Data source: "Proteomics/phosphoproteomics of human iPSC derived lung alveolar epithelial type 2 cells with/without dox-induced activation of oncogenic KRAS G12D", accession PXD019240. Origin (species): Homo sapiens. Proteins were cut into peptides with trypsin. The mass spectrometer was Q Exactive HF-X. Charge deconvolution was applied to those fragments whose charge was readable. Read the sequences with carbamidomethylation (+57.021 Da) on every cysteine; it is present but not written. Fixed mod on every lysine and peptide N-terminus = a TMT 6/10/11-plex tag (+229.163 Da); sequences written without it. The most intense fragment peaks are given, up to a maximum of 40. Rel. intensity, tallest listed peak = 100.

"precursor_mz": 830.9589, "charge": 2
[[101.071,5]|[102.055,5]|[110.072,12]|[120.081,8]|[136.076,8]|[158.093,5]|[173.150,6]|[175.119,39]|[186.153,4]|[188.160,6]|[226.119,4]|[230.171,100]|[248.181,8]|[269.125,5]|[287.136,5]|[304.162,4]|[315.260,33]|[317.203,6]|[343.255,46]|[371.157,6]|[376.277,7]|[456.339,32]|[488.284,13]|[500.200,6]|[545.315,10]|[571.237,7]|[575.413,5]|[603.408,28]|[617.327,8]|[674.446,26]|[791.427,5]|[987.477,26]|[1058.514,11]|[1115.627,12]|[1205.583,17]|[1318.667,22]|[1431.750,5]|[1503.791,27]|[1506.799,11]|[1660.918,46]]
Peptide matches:
  ILFAPGSEEAIER, 0.99
Theoretical neutral mass: 1659.9035 Da
Error: -0.1 ppm
Cleavages seen: 8 of 12
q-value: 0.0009
Protein match: Kinesin-like protein KIF1A (KIF1A, Q12756)
Residues: 424-436
Species: Homo sapiens
Peak annotations: 102.06 is immonium E; 120.08 is immonium F; 158.09 is y1-NH3; 175.12 is y1; 226.12 is internal APG; 230.17 is tag ion; 287.14 is y2-NH3; 304.16 is y2; 315.26 is a1; 343.26 is b1; 371.16 is internal PGSE; 456.34 is b2; 488.28 is y4; 500.20 is internal PGSEE; 571.24 is internal PGSEEA; 575.41 is a3; 603.41 is b3; 617.33 is y5; 674.45 is b4; 987.48 is y9; 1058.51 is y10; 1205.58 is y11; 1318.67 is y12; 1660.92 is prec